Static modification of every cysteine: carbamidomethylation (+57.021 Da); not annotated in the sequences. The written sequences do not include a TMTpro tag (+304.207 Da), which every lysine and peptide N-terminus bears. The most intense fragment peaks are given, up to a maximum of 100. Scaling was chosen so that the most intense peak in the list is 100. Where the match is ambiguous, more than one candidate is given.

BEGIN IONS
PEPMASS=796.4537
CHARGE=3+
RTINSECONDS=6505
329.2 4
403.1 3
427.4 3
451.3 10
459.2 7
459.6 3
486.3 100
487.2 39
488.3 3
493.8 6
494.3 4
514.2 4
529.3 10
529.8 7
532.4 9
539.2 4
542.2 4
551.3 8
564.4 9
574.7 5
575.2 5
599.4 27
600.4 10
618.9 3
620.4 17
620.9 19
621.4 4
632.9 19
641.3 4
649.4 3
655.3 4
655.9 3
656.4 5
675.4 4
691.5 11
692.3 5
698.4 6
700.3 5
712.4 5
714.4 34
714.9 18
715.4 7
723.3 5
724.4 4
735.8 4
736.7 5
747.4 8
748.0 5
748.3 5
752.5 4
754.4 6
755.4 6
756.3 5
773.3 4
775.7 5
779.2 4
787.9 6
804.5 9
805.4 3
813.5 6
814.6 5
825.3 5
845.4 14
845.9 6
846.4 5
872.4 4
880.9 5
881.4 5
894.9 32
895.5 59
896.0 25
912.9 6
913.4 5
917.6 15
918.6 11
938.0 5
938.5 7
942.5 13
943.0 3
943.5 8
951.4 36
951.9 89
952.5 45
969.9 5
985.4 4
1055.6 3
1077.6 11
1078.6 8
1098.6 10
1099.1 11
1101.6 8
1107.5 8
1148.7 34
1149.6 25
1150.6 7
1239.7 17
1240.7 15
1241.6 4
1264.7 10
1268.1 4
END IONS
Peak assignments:
  486.3 y(4)
  599.4 y(5)
  698.4 y(6)
  813.5 y(7)
  942.5 y(8)
  1055.6 y(9)
  1239.7 y(11)
  620.4 y(11) 2+
  655.9 y(12) 2+
  735.8 y(13) 2+
  691.5 b(3)
  804.5 b(4)
  917.6 b(5)
  1077.6 b(6)
  1148.7 b(7)
  787.9 b(11) 2+
  845.4 b(12) 2+
  895.5 b(13) 2+
  951.9 b(14) 2+
  1107.5 b(17) 2+
  714.4 b(10)-H2O 2+
  487.2 y(4) 13C
  600.4 y(5) 13C
  692.3 b(3) 13C
  805.4 b(4) 13C
  918.6 b(5) 13C
  1078.6 b(6) 13C
  1149.6 b(7) 13C
  1240.7 y(11) 13C
ID: TVWLLCAPSLEDVLPTIR (0.90)
PTMs: only the fixed ones | Elemental formula: C103[13C]7H180N24[15N]2O30S | Calculated monoisotopic mass: 2386.3255 Da | Precursor mass error: +5.8 ppm | Matched intensity: 53% | Backbone bonds with an ion: 12 of 17 | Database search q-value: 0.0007 | Source protein: DNA polymerase III delta prime subunit (KY5_4368, A0A291QCZ8) | Position in protein: 161-178 | Protein's organism: Streptomyces formicae | Order not fixed by the main ion series: T1-W3, P8-S9, P15-I17

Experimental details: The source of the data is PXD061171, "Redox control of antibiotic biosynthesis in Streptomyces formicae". Sample origin: Streptomyces formicae. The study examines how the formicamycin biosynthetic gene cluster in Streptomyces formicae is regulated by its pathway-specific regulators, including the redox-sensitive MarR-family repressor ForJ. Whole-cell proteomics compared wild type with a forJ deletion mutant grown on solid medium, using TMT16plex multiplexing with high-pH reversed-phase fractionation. Protein cleavage by trypsin. MS2 spectra: CID, acquired on Orbitrap Eclipse. Expect fragment mass errors of up to 0.5 m/z.